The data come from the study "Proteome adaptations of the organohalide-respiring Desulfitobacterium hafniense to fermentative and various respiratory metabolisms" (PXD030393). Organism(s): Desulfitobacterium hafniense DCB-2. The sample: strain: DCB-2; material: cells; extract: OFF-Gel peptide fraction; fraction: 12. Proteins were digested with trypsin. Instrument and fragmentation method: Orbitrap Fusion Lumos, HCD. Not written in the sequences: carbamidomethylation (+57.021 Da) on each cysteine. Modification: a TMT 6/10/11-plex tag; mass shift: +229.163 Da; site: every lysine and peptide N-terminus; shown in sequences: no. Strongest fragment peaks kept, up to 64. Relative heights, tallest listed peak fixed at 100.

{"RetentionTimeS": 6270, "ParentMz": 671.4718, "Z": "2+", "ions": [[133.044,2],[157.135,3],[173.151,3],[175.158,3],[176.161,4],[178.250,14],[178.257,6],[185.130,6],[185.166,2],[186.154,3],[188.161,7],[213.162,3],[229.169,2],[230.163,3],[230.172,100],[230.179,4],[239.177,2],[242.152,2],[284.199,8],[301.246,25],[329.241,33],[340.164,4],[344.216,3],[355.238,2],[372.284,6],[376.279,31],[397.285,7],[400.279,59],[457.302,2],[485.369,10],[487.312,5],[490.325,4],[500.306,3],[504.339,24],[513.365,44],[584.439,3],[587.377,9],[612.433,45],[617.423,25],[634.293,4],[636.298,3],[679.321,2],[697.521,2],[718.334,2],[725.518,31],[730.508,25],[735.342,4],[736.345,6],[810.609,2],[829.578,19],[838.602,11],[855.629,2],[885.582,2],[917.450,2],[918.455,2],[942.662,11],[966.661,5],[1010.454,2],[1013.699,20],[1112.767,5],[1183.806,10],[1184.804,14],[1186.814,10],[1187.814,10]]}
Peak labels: 157.135 int(AI-CO), 185.130 int(AI), 185.166 int(IV-CO), 213.162 int(IV), 230.172 intact tag, 242.152 int(LQ), 284.199 int(AIV), 301.246 a1, 329.241 b1, 355.238 int(LLQ), 372.284 a2, 376.279 y1, 397.285 int(AIVL), 400.279 b2, 485.369 a3, 487.312 y2-NH3, 504.339 y2, 513.365 b3, 584.439 a4, 612.433 b4, 617.423 y3, 697.521 a5, 725.518 b5, 730.508 y4, 810.609 a6, 829.578 y5, 838.602 b6, 942.662 y6, 966.661 b7, 1013.699 y7
Sequences that fit:
1) VAIVLLQK | 0.99
Elemental formula: C58[13C]8H118N12[15N]2O14
Source protein: HD domain-containing protein (Dhaf_3096, B8G058)
Organism: Desulfitobacterium hafniense
Observed mass: 1340.929 Da
Order not fixed by the main ion series: none